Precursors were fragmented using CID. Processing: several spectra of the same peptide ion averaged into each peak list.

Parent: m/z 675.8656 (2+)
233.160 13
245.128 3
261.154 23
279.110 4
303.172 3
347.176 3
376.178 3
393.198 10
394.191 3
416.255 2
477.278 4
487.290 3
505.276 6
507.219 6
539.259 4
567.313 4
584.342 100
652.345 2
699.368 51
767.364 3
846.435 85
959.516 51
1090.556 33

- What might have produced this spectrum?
  1. LFMLFDPAIQR (confidence 99%)

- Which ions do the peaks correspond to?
  233.16 a2
245.13 int. ML
261.15 b2
279.11 int. FM
303.17 y2
376.18 int. LFD
416.26 y3
477.28 a4
487.29 y4
505.28 b4
507.22 int. MLFD
539.26 int. FMLF
567.31 y5-17
584.34 y5
652.35 b5
699.37 y6
767.36 b6
846.44 y7
959.52 y8
1090.56 y9

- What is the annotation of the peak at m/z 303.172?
  The signal at m/z 303.172 corresponds to y2, namely the last 2 residues (QR), charge 1+.

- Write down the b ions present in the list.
  b2, b4, b5 and b6.

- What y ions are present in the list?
  y2, y3, y4, y5, y6, y7, y8 and y9.